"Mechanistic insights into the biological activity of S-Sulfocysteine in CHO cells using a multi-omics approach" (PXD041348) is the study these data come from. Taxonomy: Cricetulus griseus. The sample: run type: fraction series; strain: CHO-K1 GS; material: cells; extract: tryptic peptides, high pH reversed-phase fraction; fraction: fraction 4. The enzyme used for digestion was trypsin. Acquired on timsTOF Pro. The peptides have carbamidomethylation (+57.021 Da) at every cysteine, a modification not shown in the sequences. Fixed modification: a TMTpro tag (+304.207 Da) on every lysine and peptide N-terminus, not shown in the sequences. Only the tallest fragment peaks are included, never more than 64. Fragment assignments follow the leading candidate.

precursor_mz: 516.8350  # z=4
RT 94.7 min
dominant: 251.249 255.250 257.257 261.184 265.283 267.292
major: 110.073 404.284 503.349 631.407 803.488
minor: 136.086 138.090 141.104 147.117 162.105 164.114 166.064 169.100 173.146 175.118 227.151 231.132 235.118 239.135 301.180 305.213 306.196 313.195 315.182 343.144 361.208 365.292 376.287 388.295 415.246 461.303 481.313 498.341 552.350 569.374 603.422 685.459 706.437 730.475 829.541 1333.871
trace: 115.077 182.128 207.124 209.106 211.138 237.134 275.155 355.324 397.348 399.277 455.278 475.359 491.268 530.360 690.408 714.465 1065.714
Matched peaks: 110.073 is immonium H, 175.118 is y1, 305.213 is intact tag, 376.287 is a1, 404.284 is b1, 475.359 is a2, 481.313 is y4-17, 498.341 is y4, 503.349 is b2, 552.350 is y5-17, 569.374 is y5, 631.407 is b3, 706.437 is y6, 730.475 is b4, 803.488 is y7, 829.541 is b5
Proposed sequence: VVQVVKPHAPLIR
Confidence in the match: 0.99
Calculated mass: 2063.3228 Da
Error: -5.8 ppm
Matched intensity: 26%
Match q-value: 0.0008
Source protein: 28S ribosomal protein S36, mitochondrial (Kgd4, A0A8C2MFV4)
Neutral mass: 2063.311 Da
Residues the ladder does not order: P10-I12